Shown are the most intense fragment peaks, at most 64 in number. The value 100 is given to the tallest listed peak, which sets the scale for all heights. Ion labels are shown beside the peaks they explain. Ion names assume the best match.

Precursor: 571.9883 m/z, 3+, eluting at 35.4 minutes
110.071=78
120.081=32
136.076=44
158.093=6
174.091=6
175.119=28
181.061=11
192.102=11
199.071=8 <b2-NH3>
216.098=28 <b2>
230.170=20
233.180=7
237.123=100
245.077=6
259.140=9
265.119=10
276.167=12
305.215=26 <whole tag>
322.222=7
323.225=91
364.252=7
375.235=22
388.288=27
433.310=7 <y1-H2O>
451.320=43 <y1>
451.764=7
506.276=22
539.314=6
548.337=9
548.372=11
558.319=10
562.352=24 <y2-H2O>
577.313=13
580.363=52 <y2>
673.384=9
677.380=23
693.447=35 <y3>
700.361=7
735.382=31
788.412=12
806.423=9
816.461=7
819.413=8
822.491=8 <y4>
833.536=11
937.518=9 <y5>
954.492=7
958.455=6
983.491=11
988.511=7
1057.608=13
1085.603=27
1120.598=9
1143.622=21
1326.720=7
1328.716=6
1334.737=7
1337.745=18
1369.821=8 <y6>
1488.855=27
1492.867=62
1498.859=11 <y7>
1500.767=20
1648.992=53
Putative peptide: SQEK(+304.21)DELEK(+304.21) - 0.99
Calculated mass: 1712.9442 Da | Intensity explained: 20% | Bond coverage: 7 of 8 | Species: Rattus norvegicus

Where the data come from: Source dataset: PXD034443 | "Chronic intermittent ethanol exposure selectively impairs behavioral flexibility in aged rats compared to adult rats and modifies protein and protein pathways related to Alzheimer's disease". The sample is from Rattus norvegicus. The sample: material: hippocampus; time: young adult (8 weeks old at start); tmt mix: ethanol gavage and water gavage rats; fraction: 10. Proteins were proteolysed with trypsin. Tandem mass spectra were obtained on Q Exactive HF.